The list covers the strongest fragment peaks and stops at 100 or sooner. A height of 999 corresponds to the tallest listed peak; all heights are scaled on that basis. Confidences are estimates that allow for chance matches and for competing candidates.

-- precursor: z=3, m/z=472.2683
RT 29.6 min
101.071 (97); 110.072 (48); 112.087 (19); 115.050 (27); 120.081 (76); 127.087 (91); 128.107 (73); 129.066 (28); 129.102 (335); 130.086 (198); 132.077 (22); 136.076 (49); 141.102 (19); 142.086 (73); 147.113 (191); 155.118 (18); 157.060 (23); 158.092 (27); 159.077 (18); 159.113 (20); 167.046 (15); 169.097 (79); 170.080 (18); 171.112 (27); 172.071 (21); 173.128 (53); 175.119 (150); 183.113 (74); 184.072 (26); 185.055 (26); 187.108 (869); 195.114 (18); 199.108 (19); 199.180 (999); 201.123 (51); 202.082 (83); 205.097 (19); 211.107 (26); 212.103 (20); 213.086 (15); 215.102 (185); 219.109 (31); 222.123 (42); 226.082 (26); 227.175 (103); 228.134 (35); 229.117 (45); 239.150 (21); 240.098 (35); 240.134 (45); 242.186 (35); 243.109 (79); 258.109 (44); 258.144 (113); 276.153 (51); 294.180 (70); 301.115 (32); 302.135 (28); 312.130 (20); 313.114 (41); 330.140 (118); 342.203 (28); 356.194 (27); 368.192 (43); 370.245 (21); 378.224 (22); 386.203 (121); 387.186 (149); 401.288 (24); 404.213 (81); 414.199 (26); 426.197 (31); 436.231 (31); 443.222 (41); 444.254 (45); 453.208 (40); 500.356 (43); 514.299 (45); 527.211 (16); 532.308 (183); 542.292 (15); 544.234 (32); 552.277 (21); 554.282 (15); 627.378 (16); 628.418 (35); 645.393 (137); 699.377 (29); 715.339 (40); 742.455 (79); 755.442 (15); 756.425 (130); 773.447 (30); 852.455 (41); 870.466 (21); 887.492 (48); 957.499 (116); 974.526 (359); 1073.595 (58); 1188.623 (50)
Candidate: LIDVSNQIKQEK
Estimated confidence: 0.99
Mods: none; Molecular formula: C61H107N17O21; Error: +0.2 ppm; Share of listed intensity explained: 73%; Protein match: Bacterial capsule synthesis PGA_cap family protein (BG04_5342, A0A0B6AFY5); Organism: Priestia megaterium; Neutral mass: 1413.783 Da
Ion assignments: y1 = 147.113; y2 = 276.153; y3 = 404.213; y4 = 532.308; y5 = 645.393; y6 = 773.447; y7 = 887.492; y7 2+ = 444.254; y8 = 974.526; y9 = 1073.595; y10 = 1188.623; b2 = 227.175; b3 = 342.203; y1-H2O = 129.102; y1-NH3 = 130.086; y2-H2O = 258.144; y3-H2O = 386.203; y3-NH3 = 387.186; y4-H2O = 514.299; y5-H2O = 627.378; y6-H2O = 755.442; y6-NH3 = 756.425; y6-H2O 2+ = 378.224; y7-NH3 = 870.466; y8-NH3 = 957.499; a2 = 199.180; VS-CO internal = 159.113; VS-H2O internal = 169.097; SN-H2O internal = 184.072; VS internal = 187.108; ID-CO internal = 201.123; SN internal = 202.082; DV internal = 215.102; ID internal = 229.117; QE-H2O internal = 240.098; IK internal = 242.186; NQ internal = 243.109; QE internal = 258.109; DVS internal = 302.135; SNQ-H2O internal = 312.130; SNQ internal = 330.140; NQI internal = 356.194; QIK internal = 370.245; SNQI internal = 443.222; Imm-Q = 101.071

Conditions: Taxonomy: Priestia megaterium NBRC 15308 = ATCC 14581. Experimental condition: strain: NBRC 15308 (ATCC 14581). Proteins were cut into peptides with trypsin. The experiment used Q Exactive as its mass spectrometer.